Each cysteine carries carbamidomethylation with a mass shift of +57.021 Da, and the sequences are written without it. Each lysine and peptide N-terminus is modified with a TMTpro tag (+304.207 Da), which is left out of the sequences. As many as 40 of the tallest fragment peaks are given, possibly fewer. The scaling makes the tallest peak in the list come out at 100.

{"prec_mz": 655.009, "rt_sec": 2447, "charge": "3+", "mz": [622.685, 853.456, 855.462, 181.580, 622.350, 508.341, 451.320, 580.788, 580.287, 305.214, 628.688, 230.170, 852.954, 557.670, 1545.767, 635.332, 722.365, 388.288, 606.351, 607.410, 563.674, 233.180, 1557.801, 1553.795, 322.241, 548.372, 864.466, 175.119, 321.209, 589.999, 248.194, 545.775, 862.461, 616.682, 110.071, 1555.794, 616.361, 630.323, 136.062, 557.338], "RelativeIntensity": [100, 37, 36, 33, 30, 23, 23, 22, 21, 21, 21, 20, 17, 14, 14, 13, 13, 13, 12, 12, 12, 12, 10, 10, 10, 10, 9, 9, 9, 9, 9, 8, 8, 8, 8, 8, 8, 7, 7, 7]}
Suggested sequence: SNESPRDS[Phospho]VVGK
Conf.: 0.99
PTMs: phosphorylation on S8 | Elemental formula: C67[13C]14H138N19[15N]4O30P | Calculated mass: 1962.0069 Da | Backbone bonds with an ion: 6 of 11 | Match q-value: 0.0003 | From protein: Hyccin 2 (Hycc2, Q8C729) | Position in protein: 395-406 | Species: Mus musculus | Neutral mass: 1962.005 Da | Order not shown by the fragments: S1-E3, P5-D7, S8-V9
Labelled peaks:
- 305.214: intact tag
- 451.320: y1
- 508.341: y2
- 545.775: b7^2
- 580.287: b8-98^2
- 580.788: b8-98^2 13C
- 607.410: y3
- 622.350: p-98^3
- 635.332: b3
- 722.365: b4
- 855.462: y5-18

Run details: Material from Mus musculus was analysed. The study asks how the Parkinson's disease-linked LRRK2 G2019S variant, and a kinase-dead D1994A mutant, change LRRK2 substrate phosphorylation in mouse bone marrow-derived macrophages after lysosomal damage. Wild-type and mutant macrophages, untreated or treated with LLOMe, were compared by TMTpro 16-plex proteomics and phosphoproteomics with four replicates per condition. The sample: material: bone marrow-derived macrophages. Protease: trypsin. The fragmentation method was HCD, and the measurements were made on Orbitrap Eclipse.